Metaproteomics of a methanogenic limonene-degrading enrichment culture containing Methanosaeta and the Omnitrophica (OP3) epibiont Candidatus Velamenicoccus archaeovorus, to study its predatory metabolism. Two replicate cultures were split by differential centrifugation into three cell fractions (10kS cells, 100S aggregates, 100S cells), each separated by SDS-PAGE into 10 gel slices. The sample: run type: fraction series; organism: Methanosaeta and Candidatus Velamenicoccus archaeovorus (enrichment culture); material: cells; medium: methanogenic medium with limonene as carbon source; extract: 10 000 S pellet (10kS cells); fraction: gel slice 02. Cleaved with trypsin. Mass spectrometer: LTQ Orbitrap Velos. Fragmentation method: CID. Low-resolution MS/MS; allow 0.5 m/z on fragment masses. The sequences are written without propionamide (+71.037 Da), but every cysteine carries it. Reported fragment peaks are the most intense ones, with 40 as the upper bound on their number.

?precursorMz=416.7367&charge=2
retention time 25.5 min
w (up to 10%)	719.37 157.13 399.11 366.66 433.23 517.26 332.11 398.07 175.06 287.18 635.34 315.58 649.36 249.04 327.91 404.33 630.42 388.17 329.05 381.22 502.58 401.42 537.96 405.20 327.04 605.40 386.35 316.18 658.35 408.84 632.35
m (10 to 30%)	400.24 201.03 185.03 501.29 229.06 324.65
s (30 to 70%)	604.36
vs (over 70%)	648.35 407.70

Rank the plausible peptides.
IAFTPQR
Assignment confidence: 98%

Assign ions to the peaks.
175.06	y1 +R
400.24	y3 +PQ
501.29	y4 +T
648.35	y5 +F
324.65	y5²⁺
719.37	y6 +A
185.03	b2 +IA
332.11	b3 +F
433.23	b4 +T
658.35	b6 +PQ
157.13	a2 or y1-H2O
407.70	precursor-H2O²⁺
401.42	y3+i
649.36	y5+i

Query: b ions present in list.
b2, b3, b4 and b6.

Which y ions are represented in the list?
y1, y3, y4, y5 and y6.

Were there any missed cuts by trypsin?
No.

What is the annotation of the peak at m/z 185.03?
The ion at m/z 185.03 is b2, corresponding to the first 2 residues (IA), charge 1+.